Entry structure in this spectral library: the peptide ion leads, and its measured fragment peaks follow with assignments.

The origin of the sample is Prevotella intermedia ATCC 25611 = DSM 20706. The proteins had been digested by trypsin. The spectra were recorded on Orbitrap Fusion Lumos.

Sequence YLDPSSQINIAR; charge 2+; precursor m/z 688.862
<peaks>
101.071/0.011 immonium Q
110.071/0.011
120.080/0.019
129.102/0.028
136.076/0.637 immonium Y
147.044/0.015
147.113/0.017
157.097/0.039 internal-PS-CO
159.092/0.033
167.082/0.014 internal-PS-H2O
171.113/0.028
175.119/0.068 y1+
178.246/0.018
185.092/0.103 internal-PS
186.087/0.010
199.108/0.012
201.123/0.011 internal-LD-CO
213.087/0.043 internal-DP
216.098/0.024 internal-SQ
229.118/0.019 internal-LD
246.156/0.071 y2+
249.160/0.659 a2+
254.114/0.021 internal-PSS-H2O
272.125/0.022 internal-PSS
277.155/0.186 b2+
282.109/0.021 internal-DPS-H2O
300.119/0.036 internal-DPS
320.197/0.015
333.192/0.018
351.129/0.011
359.240/0.030 y3+
369.142/0.018
375.155/0.012
382.173/0.016
387.152/0.011 internal-DPSS
392.182/0.169 b3+
392.226/0.010 y7-H2O++
400.183/0.031 internal-PSSQ
435.744/0.014 y8-H2O++
442.192/0.010
456.257/0.014 y4-NH3+
473.283/0.128 y4+
473.318/0.010
475.266/0.015
484.767/0.015 y9-NH3++
493.276/0.253 y9++
497.198/0.013
513.266/0.020 internal-PSSQI
515.211/0.020
523.773/0.010
542.284/0.012
550.789/0.031 y10++
551.291/0.032 y10++ iso1
586.367/0.127 y5+
627.310/0.015 internal-PSSQIN
628.296/0.021
675.349/0.014
697.402/0.021 y6-NH3+
714.426/0.108 y6+
740.391/0.014
784.435/0.011 y7-NH3+
790.375/0.014
801.458/0.235 y7+
811.433/0.010
870.480/0.023 y8-H2O+
871.474/0.024
888.490/0.238 y8+
898.475/0.017
937.441/0.016
967.531/0.023 y9-H2O+
968.527/0.034
985.543/1.000 y9+
1082.551/0.016 y10-H2O+
1083.554/0.021 y10-H2O+ iso1
1100.569/0.376 y10+
1180.526/0.016
1213.652/0.023 y11+
1214.657/0.025 y11+ iso1
</peaks>
Match confidence: 0.99

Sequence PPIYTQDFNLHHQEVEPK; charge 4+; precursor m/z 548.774
<peaks>
107.049/0.044
110.071/0.245 immonium H
120.080/0.585 immonium F
129.066/0.042
129.102/0.207 y1-H2O+
130.086/0.055 y1-NH3+
136.075/0.185 immonium Y
147.113/0.146 y1+
183.149/0.176 internal-PI-CO
195.113/0.037 b2+
207.113/0.072
211.144/0.097 internal-PI
222.137/0.066
226.155/0.160 y2-H2O+
235.107/0.076
244.165/1.000 y2+
251.150/0.093 internal-LH
262.119/0.054 internal-FN
272.659/0.040
277.652/0.072
286.166/0.042
301.129/0.069
306.185/0.052
308.197/0.242 b3+
335.641/0.059
341.681/0.071
344.645/0.096
355.197/0.129 y3-H2O+
365.191/0.040 y6++
373.208/0.059 y3+
374.207/0.054 internal-PIY
390.682/0.040
418.180/0.038
433.723/0.133 y7++
443.266/0.093 a4+
448.255/0.039
454.222/0.038
457.245/0.039
459.902/0.061 y11+++
471.261/0.490 b4+
477.719/0.041
502.252/0.301 y8++
507.244/0.051
528.282/0.040
532.225/0.039 internal-HHQE
539.735/0.043
540.265/0.081
540.515/0.054
545.020/0.076
554.298/0.291 b5-H2O+
557.594/0.044
558.793/0.150 y9++
568.937/0.054
571.321/0.037
572.309/0.324 b5+
574.609/0.063 y14+++
589.335/0.175
597.969/0.038
599.294/0.060
601.315/0.054 y5+
607.302/0.105 b15+++
615.815/0.419 y10++
621.300/0.085
623.278/0.135
627.290/0.061
667.344/0.047
680.839/0.045 y11-NH3++
689.349/0.341 y11++
693.344/0.048
695.335/0.043
700.367/0.091 b6+
729.378/0.143 y6+
737.853/0.040 y12-H2O++
738.357/0.093 y12-NH3++
746.863/0.462 y12++
759.359/0.049
760.339/0.088
795.402/0.083
798.368/0.125 b7-NH3+
802.381/0.129 y13-NH3++
802.882/0.151 y13-NH3++ iso1
810.894/0.046 y13++
815.394/0.517 b7+
858.422/0.057
860.473/0.067
860.906/0.077 b14++
861.409/0.092 y14++
866.437/0.309 y7+
931.508/0.052
934.449/0.042
942.954/0.067 y15++
943.451/0.104 y15++ iso1
987.465/0.129
1003.494/0.101 y8+
1077.503/0.042
1116.581/0.041 y9+
1134.532/0.069
1232.540/0.043
1249.557/0.160
1360.590/0.063
</peaks>
Match confidence: 0.99

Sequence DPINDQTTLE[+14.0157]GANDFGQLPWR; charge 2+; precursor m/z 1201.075
<peaks>
108.101/0.052
110.312/0.059
110.742/0.060
113.917/0.068
116.552/0.061
120.081/0.065 immonium F
124.109/0.071
132.257/0.072
136.076/0.120
147.501/0.074
151.115/0.075
159.091/0.204 immonium W
159.850/0.084
160.982/0.081
162.815/0.067
175.119/0.076 y1+
178.249/0.261
183.149/0.085 internal-PI-CO
187.217/0.087
192.078/0.091
200.139/0.186 internal-IN-CO
202.350/0.083
211.144/0.121 internal-PI
213.087/0.163 b2+
228.135/0.116 internal-IN
254.038/0.101
258.124/0.109
262.052/0.080
264.452/0.088
326.172/0.198 b3+
408.091/0.117
414.214/0.228
433.211/0.099
440.214/0.170 b4+
458.252/0.606 y3+
485.250/0.126
487.326/0.140
555.242/0.182 b5+
571.336/0.146 y4+
572.270/0.090
683.298/0.165 b6+
779.094/0.097
859.819/0.100
903.482/0.415 y7+
1003.800/0.106
1018.508/0.155 y8+
1071.074/0.102
1132.555/0.283 y9+
1203.589/0.167 y10+
1236.631/0.481
1260.612/1.000 y11+
1403.671/0.704 y12+
1516.752/0.445 y13+
1617.798/0.381 y14+
1718.848/0.355 y15+
</peaks>
Match confidence: 0.90